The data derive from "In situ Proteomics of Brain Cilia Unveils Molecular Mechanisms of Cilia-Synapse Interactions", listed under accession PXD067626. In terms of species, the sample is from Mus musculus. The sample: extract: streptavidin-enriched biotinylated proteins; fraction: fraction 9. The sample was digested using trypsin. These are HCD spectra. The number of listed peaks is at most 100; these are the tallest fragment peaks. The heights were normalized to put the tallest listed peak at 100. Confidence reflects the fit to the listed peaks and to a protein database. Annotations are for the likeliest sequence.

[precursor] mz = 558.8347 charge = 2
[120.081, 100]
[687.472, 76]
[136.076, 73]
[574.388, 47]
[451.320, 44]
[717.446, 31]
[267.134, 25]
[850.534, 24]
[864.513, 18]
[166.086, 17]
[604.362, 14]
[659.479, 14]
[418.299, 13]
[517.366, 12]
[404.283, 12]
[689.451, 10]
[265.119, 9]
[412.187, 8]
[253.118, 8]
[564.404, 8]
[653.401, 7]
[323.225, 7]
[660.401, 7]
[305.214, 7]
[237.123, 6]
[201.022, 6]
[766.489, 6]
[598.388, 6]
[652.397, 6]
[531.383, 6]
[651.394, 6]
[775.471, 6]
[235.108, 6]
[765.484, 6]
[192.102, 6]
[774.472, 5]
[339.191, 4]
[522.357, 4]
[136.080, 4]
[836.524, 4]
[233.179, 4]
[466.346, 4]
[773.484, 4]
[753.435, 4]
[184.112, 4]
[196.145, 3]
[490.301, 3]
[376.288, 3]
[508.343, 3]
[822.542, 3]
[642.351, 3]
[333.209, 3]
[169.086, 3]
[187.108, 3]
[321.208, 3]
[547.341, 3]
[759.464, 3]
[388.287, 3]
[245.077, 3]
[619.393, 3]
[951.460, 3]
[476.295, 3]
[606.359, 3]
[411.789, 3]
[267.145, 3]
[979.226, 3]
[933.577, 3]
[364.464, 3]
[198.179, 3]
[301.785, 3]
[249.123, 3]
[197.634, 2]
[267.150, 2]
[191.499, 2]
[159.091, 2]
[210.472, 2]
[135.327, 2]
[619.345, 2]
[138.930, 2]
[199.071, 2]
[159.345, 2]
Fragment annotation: y(1) +F 166.086, y(2) +T 267.134, b(1) +(+304.21)-V 404.283, b(2) +L 517.366, b(3) +G 574.388, b(4) +I 687.472, b(5) +Y 850.534, y(2)-H2O 249.123, y(3)-H2O 412.187, b(6)-H2O 933.577, a(1) 376.288, a(4) 659.479, a(5) 822.542, int YT-CO 237.123, int YT 265.119, imm F 120.081, imm Y 136.076, intact tag 305.214
Proposed peptides: {"(+304.21)-VLGIYTF": 0.98}
Monoisotopic mass: 1115.6551 Da | Precursor error: -0.3 ppm | Bonds covered: 6 of 6 | Neutral mass: 1115.655 Da | Cleavage: one end was not made by the enzyme